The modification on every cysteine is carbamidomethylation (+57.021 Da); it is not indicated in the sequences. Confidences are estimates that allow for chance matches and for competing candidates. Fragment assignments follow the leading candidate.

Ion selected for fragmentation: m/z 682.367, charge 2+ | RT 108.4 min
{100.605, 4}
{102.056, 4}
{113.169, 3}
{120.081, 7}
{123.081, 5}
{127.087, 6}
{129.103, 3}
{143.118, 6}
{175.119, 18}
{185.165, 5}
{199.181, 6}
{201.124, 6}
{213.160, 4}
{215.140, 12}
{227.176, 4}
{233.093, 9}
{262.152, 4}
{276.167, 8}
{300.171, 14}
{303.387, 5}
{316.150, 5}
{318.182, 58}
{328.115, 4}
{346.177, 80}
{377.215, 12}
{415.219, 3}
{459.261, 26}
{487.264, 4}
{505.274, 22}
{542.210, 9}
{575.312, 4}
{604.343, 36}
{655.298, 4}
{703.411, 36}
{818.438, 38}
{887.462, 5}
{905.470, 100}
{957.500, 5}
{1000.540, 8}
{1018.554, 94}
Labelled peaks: Imm-F (120.08) | y1 (175.12) | int IL-CO (199.18) | int LS (201.12) | int IL (227.18) | b2 (233.09) | y2 (276.17) | int LSD (316.15) | a3 (318.18) | b3 (346.18) | y3 (377.22) | int LSDV (415.22) | b4 (459.26) | y4-H2O (487.26) | y4 (505.27) | y5 (604.34) | y6 (703.41) | y7 (818.44) | y8-H2O (887.46) | y8 (905.47) | y9-H2O (1000.54) | y9 (1018.55)
Best candidate: [Formyl]-FGILSDVVQTTR
Chance of being right: 0.85
PTMs: formylation on the N-terminus; Matched intensity: 85%

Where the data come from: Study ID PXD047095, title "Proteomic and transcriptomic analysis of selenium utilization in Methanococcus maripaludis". Species of origin: Methanococcus maripaludis. Experimental condition: strain: JJ (DSM 2067); genome: CP026606; material: cells; medium: McSe medium. Digested with trypsin. Mass spectrometer: Q Exactive. Fragmentation method: HCD.